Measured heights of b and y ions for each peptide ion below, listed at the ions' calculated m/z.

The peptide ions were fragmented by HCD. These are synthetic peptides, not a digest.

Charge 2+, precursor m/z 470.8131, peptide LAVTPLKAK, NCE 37
827.535   22% y8 | 756.498   25% y7 | 657.429   44% y6 | 556.382   100% y5 | 459.329   9% y4
414.271   3% y8 2+ | 385.245   2% b4 | 346.245   28% y3 | 329.218   8% y6 2+ | 284.197   9% b3
278.694   20% y5 2+ | 218.150   13% y2 | 185.128   83% b2 | 147.113   66% y1

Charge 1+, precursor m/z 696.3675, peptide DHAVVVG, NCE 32
522.267   23% b5 | 423.199   68% b4 | 324.130   100% b3 | 274.176   3% y3 | 253.093   45% b2

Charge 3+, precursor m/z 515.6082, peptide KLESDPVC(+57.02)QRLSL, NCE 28
875.477   5% y7 | 776.408   100% y6 | 769.409   21% b7 | 707.361   17% b12 2+ | 670.341   39% b6
663.845   12% b11 2+ | 652.319   1% y11 2+ | 616.378   26% y5 | 607.303   8% b10 2+ | 573.288   53% b5
488.319   6% y4 | 486.768   6% y8 2+ | 458.261   1% b4 | 388.708   14% y6 2+ | 385.208   2% b7 2+
335.674   18% b6 2+ | 219.134   8% y2 | 132.102   8% y1